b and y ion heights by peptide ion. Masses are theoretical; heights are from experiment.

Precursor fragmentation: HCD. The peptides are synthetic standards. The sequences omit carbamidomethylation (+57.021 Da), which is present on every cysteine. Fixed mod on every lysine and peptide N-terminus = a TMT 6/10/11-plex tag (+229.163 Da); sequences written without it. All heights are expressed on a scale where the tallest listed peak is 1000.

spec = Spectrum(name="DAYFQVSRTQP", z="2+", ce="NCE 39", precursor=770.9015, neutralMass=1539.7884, mz=np.array([345.197,579.298,854.425,726.366,1196.606,416.234,116.071,598.817,962.505,953.493,1125.569,713.370,588.310,815.437,687.378,1040.525,344.193,501.278,649.341,244.129]), intensity=np.array([1000,740,550,470,440,410,190,190,190,180,160,140,120,110,80,70,50,40,40,20]), assignment=["b1","b3","b5","b4","y10","b2","y1","b8++","y8","b6","y9","b10++","y5","y7","y6","b7","y6++","y4","b9++","y2"])

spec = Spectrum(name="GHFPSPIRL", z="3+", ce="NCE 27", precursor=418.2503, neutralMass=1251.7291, mz=np.array([424.251,682.425,498.340,341.716,571.319,585.372,212.629,286.163,249.674,378.206,287.192,415.250,334.690,401.287,288.203]), intensity=np.array([1000,490,400,360,340,220,130,110,60,60,40,40,20,20,10]), assignment=["b2","y6","y4","y6++","b3","y5","b2++","b3++","y4++","b5++","b1","y7++","b4++","y3","y2"])

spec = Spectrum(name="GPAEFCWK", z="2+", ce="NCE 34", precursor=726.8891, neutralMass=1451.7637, mz=np.array([376.276,287.192,584.324,722.386,1166.587,869.454,562.355,891.423,731.393,455.282,998.497,1077.503,583.797,1069.534,384.244]), intensity=np.array([1000,960,910,700,680,650,520,400,340,270,240,230,140,140,100]), assignment=["y1","b1","b4","y3","y7","y4","y2","b6","b5","b3","y5","b7","y7++","y6","b2"])

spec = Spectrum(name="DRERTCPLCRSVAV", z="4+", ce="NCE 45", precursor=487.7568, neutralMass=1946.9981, mz=np.array([118.086,345.197,444.248,525.268,382.196,709.348,189.123,691.356,419.891,473.234,349.845,262.819,629.332,251.153,554.279,587.301,296.501,393.725,531.265,630.341,315.674,524.264,572.790,804.440,802.411,901.492,535.277,402.723]), intensity=np.array([1000,633,557,532,354,354,342,304,291,215,203,190,190,165,165,165,114,114,114,114,101,101,101,101,76,76,63,38]), assignment=["y1","b1","b5++","b10+++","b7+++","b9++","y2","y6","b8+++","b9+++","b6+++","b4+++","b8++","b2++","b11+++","b12+++","b5+++","b4++","y9++","b3","b3++","b6++","b7++","y7","y13++","y8","y13+++","y7++"])

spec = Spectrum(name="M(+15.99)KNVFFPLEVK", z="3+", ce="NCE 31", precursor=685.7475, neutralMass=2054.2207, mz=np.array([814.524,621.359,547.825,407.765,604.387,961.592,474.291,475.344,376.276,717.471,1108.660,1241.712,481.300,790.949,726.428,1094.643,840.018,840.483,424.757,669.886,947.575,1207.729,1321.772,367.735,848.506]), intensity=np.array([1000,860,530,280,270,240,210,200,180,170,120,120,110,110,80,80,50,50,40,40,20,20,20,10,10]), assignment=["y5","b6++","b5++","y5++","y3","y6","b4++","y2","y1","y4","y7","b6","y6++","b9++","b8++","b5","y10++","b10++","b3++","b7++","b4","y8","y9","b2++","b3"])

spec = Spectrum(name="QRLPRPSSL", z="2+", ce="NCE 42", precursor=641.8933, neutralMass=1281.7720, mz=np.array([440.788,576.346,403.219,769.457,514.330,656.373,358.229,219.134,724.467,627.414,559.320,925.558]), intensity=np.array([1000,963,833,741,722,722,537,426,370,296,222,185]), assignment=["b5++","b8++","y4","y7","b2","y6","b1","y2","b4","b3","y5","y8"])

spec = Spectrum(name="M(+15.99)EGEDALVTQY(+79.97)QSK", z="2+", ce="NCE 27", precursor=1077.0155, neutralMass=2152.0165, mz=np.array([807.339,1063.502,1346.692,1090.529,376.276,506.248,991.460,463.308,1162.571,377.206,878.376,591.366,692.312,834.396,1275.655,962.455,1647.783,563.270,1461.719,1319.635,1191.576]), intensity=np.array([1000,820,560,510,390,370,350,300,270,220,210,170,170,170,120,90,90,80,80,70,60]), assignment=["b5","y6","y9","b8","y1","b2","b7","y2","y7","b1","b6","y3","b4","y4","y8","y5","y12","b3","y10","b10","b9"])

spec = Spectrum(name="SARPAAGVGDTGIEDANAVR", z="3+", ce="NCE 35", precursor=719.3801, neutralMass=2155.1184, mz=np.array([556.307,530.305,813.918,1045.527,635.341,175.119,774.374,944.480,645.331,691.883,1217.576,906.458,756.404,849.436,941.976,272.674,991.511,606.830,887.458,1111.606,420.748,1269.675,1373.666,1612.792,470.282,498.793,1160.554,459.267,544.340,840.489,274.187,317.202,345.224,388.239,1316.644,1444.703,356.719,392.237,783.467,884.950,920.469,939.557,996.579,806.900,1382.759]), intensity=np.array([1000,620,550,480,420,320,280,220,200,200,200,180,160,120,110,90,90,80,70,70,60,60,60,60,50,50,50,40,40,40,30,30,30,30,30,30,20,20,20,20,20,20,20,10,10]), assignment=["b10++","y5","b15++","y10","b12++","y1","y7","y9","y6","b13++","y12","b17++","b14++","b16++","b18++","b3++","b19++","b11++","y8","b10","b7++","b12","y14","y17","b8++","b9++","y11","y4","b3","b7","y2","b1","y3","b2","y13","y15","b5++","b6++","b6","y18++","y19++","b8","b9","y17++","b13"])

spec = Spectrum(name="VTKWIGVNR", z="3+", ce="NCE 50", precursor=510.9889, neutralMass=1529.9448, mz=np.array([175.119,394.276,329.239,487.315,445.252,430.286,558.336,744.415,289.162,543.857,388.230,572.368,601.864,1101.673]), intensity=np.array([1000,650,440,360,310,250,180,170,120,100,80,80,20,10]), assignment=["y1","b3++","b1","b4++","y4","b2","y5","y6","y2","b5++","y3","b6++","y8++","y7"])

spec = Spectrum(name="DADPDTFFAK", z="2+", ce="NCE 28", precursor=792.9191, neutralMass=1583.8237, mz=np.array([531.261,1054.577,842.497,743.341,376.276,345.197,447.313,416.234,594.381,741.450,991.457,1138.525,1169.604,1209.562,1240.641,844.389]), intensity=np.array([1000,530,190,180,110,90,80,60,60,40,30,30,30,30,30,20]), assignment=["b3","y7","y5","b5","y1","b1","y2","b2","y3","y4","b7","b8","y8","b9","y9","b6"])

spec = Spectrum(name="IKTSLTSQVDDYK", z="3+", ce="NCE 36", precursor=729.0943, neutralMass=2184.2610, mz=np.array([539.339,769.393,659.411,551.865,654.366,868.461,595.381,444.800,501.342,376.276,823.972,766.458,708.945,1083.552,343.254,1184.600,401.284,922.014,996.520,350.760,888.592,1001.676,1102.724,1189.756,700.512,1317.814,801.560,905.504,1384.716,1485.763,1646.937,1297.684]), intensity=np.array([1000,849,830,566,528,434,415,377,377,358,358,283,226,170,113,113,94,94,94,76,76,76,76,76,57,57,38,38,38,38,38,19]), assignment=["y2","y4","b8++","b6++","y3","y5","b7++","b4++","b5++","y1","b11++","b10++","b9++","y7","b1","y8","b3++","y12++","y6","b2++","b4","b5","b6","b7","b2","b8","b3","b12++","y10","y11","b11","y9"])

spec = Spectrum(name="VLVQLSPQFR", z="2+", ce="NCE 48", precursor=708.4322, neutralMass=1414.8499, mz=np.array([329.239,442.323,175.119,669.450,541.391,547.299,322.187,782.534,634.331,747.415,974.542,1087.626,869.566,875.473]), intensity=np.array([1000,830,640,620,600,280,120,100,90,90,90,90,70,60]), assignment=["b1","b2","y1","b4","b3","y4","y2","b5","y5","y6","y8","y9","b6","y7"])